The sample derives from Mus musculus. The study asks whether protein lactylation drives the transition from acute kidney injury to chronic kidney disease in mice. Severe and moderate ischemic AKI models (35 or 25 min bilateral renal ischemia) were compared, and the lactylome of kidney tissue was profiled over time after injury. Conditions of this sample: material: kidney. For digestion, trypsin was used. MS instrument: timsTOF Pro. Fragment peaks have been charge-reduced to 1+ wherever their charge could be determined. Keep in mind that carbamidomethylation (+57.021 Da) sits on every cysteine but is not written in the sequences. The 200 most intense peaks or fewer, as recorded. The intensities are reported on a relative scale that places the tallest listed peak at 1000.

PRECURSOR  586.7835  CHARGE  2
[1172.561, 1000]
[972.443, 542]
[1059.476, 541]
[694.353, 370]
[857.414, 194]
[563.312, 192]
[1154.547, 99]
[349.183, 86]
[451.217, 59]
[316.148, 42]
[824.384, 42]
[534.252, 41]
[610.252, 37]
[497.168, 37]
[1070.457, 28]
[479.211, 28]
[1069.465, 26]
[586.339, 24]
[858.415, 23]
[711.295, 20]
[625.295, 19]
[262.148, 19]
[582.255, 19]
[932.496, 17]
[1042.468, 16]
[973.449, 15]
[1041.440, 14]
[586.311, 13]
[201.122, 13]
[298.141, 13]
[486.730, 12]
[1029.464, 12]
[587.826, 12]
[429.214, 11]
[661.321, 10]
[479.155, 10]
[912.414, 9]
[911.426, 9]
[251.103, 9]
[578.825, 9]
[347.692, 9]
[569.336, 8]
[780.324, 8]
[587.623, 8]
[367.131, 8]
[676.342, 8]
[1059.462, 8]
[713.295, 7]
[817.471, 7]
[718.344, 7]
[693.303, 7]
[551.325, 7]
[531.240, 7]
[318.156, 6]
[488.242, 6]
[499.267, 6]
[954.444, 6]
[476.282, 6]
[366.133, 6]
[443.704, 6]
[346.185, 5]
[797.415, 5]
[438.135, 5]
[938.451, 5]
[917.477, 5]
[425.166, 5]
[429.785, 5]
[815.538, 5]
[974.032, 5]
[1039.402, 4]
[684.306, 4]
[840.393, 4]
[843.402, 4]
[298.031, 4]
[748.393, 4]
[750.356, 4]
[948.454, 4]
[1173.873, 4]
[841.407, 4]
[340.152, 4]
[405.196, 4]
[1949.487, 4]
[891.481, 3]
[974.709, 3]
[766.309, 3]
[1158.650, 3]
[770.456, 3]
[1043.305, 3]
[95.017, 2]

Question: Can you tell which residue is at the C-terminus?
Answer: R, that is, arginine.

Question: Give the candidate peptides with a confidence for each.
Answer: ISDYMK(+86.04)SSR (prob. 0.90)

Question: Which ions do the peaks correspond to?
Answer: 262.148: y(2), 349.183: y(3), 563.312: y(4), 694.353: y(5), 857.414: y(6), 429.214: y(6)^2, 972.443: y(7), 486.730: y(7)^2, 1059.476: y(8), 201.122: b(2), 316.148: b(3), 479.211: b(4), 610.252: b(5), 824.384: b(6), 911.426: b(7), 676.342: y(5)-H2O, 840.393: y(6)-NH3, 954.444: y(7)-H2O, 298.141: b(3)-H2O, 451.217: a(4), 582.255: a(5), 1172.561: prec, 497.168: internal SDYM, 858.415: y(6)+i, 973.449: y(7)+i

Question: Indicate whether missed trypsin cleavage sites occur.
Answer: None were missed.

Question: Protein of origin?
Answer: Glutathione S-transferase Mu 2 (Gstm2, P15626), residues 194 to 202 (not unique: other genes encoding it, 1).

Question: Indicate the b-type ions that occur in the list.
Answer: b2, b3, b4, b5, b6 and b7.